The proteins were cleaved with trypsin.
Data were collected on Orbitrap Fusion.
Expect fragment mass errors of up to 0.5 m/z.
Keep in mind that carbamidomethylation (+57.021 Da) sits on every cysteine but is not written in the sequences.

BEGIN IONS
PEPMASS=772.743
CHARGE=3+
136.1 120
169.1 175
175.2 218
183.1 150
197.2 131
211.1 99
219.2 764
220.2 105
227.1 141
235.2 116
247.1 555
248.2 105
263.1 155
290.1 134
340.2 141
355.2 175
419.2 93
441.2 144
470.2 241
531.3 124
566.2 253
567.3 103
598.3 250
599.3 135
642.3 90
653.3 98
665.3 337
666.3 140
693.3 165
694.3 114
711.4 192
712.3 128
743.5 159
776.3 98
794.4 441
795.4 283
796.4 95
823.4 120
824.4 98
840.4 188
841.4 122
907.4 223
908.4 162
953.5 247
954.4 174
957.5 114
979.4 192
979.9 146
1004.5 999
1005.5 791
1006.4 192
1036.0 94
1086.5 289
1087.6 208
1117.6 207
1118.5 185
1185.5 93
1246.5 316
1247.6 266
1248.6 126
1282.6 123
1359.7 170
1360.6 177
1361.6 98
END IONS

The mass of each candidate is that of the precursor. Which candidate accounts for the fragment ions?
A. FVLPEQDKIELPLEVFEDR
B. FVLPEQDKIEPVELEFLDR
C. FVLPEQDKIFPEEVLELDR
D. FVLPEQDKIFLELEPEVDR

A. Ion types: b and y; matched: 15 for A, 10 for B, 8 for C and 9 for D.

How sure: near certain, 99%
Annotation: {"y1": 175.2, "a2": 219.2, "b2": 247.1, "y2": 290.1, "y3": 419.2, "y4": 566.2, "y4 isotope": 567.3, "y16+++": 653.3, "y5": 665.3, "y5 isotope": 666.3, "y6-H2O": 776.3, "y6": 794.4, "y6 isotope": 795.4, "y7": 907.4, "y7 isotope": 908.4, "b8": 957.5, "y16++": 979.4, "y8": 1004.5, "y8 isotope": 1005.5, "y17++": 1036.0, "y9": 1117.6, "y9 isotope": 1118.5, "y10": 1246.5, "y10 isotope": 1247.6, "y11": 1359.7, "y11 isotope": 1360.6}